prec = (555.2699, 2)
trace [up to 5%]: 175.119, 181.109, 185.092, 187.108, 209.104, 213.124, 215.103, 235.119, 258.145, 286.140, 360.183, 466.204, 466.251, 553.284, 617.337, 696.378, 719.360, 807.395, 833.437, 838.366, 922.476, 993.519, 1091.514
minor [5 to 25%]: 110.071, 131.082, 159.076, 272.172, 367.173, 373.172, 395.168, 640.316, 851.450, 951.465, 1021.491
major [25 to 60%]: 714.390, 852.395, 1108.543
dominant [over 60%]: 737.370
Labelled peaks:
175.119	y1
272.172	y2
466.251	y4
553.284	y5
640.316	y6
737.370	y7
852.395	y8
951.465	y9
159.076	b2
258.145	b3
373.172	b4
838.366	b9
719.360	y7-H2O
360.183	y7-H2O(2+)
131.082	a2
185.092	internal PS
187.108	internal VD-CO
215.103	internal VD
235.119	internal HP
286.140	internal AVD
466.204	internal PSSGH
110.071	Imm-H
Putative peptide: SAVDPSSGHPR
Confidence in the match: 0.99
Alternative assignments: none close
Elemental formula: C45H72N16O17 | Mass error: -0.8 ppm | Share of listed intensity explained: 56% | Backbone bonds with an ion: 8 of 10 | Protein: Cilia- and flagella-associated protein 97 (CFAP97, Q9P2B7) | Order not shown by the fragments: S1-A2, G8-H9
Probably mixed in: DAAHPTNVQR/2 at m/z 554.78, with b4 395.168, y5 617.337, y6 714.390, y7 851.450, y9 993.519

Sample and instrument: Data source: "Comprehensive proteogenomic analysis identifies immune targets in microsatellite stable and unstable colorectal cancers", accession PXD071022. The sample material stems from Homo sapiens. The sample: material: primary tumor tissue (colon); clinical group: colorectal adenocarcinoma; extract: HLA class I peptides (W6/32 immunoprecipitation). Which protease was used? None; the peptides were measured undigested. MS/MS acquired on Orbitrap Ascend.